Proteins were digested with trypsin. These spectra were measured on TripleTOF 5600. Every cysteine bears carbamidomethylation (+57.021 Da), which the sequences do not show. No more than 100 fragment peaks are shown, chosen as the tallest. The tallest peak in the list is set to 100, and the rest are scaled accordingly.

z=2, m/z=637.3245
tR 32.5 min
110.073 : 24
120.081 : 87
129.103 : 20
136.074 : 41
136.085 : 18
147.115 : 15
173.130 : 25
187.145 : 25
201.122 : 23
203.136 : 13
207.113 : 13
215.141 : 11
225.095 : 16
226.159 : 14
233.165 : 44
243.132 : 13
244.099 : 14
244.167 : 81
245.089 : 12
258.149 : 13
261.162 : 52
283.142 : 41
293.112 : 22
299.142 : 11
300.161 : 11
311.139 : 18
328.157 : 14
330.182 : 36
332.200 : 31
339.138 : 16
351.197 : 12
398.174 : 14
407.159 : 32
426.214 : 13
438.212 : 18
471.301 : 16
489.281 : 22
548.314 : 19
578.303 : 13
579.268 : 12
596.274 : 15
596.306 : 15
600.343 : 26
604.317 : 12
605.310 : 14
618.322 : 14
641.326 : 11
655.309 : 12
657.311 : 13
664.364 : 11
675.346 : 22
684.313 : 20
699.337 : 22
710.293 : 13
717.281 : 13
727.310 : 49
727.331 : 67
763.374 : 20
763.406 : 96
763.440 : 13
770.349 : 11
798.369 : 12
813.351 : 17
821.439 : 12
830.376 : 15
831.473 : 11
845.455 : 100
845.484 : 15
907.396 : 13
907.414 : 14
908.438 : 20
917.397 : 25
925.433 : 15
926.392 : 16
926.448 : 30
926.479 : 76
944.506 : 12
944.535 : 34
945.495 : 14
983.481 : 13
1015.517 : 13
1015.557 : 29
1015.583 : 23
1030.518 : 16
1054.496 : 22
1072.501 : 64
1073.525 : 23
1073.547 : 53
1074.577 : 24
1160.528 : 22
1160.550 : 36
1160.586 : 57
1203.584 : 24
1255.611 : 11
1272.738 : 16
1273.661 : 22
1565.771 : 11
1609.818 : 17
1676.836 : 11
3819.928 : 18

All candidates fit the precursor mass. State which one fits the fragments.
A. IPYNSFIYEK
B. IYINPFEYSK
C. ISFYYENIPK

The answer is C. Ion matches (b and y): 2 for A, 2 for B and 10 for C.

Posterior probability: 99%
Fragment matches: {"147.115": "y1", "244.167": "y2", "471.301": "y4", "600.343": "y5", "763.406": "y6", "926.448": "y7", "1073.525": "y8", "1160.550": "y9", "201.122": "b2", "917.397": "b7", "129.103": "y1-H2O", "908.438": "y7-H2O", "330.182": "b3-H2O", "173.130": "a2", "398.174": "internal SFY", "407.159": "internal YEN", "120.081": "F immonium", "136.074": "Y immonium"}